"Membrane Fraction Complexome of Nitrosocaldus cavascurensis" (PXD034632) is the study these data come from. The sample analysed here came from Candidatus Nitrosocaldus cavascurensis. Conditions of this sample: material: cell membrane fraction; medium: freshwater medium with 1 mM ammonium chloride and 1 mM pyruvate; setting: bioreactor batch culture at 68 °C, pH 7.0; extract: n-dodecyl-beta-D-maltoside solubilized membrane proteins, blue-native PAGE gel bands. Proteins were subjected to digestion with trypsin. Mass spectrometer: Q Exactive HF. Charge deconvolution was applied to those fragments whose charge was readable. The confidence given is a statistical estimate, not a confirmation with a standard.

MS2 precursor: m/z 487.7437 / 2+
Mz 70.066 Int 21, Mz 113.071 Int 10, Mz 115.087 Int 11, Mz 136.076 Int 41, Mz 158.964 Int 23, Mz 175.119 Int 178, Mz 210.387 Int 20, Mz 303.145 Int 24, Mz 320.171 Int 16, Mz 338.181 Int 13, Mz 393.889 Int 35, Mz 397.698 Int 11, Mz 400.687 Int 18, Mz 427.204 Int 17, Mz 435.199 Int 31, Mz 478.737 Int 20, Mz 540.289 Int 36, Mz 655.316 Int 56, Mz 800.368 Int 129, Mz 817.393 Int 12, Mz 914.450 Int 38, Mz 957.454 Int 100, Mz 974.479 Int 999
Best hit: YRDIHDR
Conf.: near certain, 99%
Chemical formula: C41H63N15O13
Theoretical neutral mass: 973.4730 Da
Share of listed intensity explained: 85%
Protein: Uncharacterized protein (NCAV_0122, A0A2K5ANV6)
Protein positions: 529-535
Protein's organism: Candidatus Nitrosocaldus
Neutral mass: 973.473 Da
Order not shown by the fragments: Y1-R2, H5-D6
Identified fragments:
136.076,immonium Y
175.119,y1
303.145,b2-NH3
320.171,b2
397.698,y6-NH3²⁺
400.687,b6²⁺
427.204,y3
435.199,b3
478.737,prec-H2O²⁺
540.289,y4
655.316,y5
800.368,b6
974.479,prec